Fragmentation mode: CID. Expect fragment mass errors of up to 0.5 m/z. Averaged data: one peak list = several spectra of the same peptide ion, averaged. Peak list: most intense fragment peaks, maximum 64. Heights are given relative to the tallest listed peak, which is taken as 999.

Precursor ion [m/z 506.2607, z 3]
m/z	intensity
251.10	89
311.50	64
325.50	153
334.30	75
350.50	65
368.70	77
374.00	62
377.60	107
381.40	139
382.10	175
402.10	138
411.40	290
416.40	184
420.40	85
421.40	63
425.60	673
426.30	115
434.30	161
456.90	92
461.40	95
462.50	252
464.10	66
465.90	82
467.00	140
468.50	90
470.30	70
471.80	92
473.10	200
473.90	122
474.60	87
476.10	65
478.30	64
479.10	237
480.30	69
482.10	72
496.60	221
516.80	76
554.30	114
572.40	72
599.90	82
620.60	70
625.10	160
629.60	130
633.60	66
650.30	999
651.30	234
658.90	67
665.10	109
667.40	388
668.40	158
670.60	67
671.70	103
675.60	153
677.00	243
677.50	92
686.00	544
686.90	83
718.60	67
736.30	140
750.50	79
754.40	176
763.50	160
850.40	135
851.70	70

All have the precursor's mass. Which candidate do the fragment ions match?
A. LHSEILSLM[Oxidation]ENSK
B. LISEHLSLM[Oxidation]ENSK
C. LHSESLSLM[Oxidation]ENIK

LHSESLSLM[Oxidation]ENIK, choice C. Matched b and y ion counts: 5 for A, 2 for B and 20 for C.

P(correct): 0.99
Peak assignments:
650.30: y5
763.50: y6 +L
850.40: y7 +S
425.60: y7²⁺
251.10: b2 +LH
554.30: b5 +SES
667.40: b6 +L
334.30: b6²⁺
754.40: b7 +S
377.60: b7²⁺
434.30: b8²⁺ +L
572.40: b10²⁺ +M[Oxidation]E
629.60: b11²⁺ +N
686.00: b12²⁺ +I
516.80: y9-H2O²⁺
368.70: b7-H2O²⁺
677.00: b12-H2O²⁺
651.30: y5 13C
668.40: b6 13C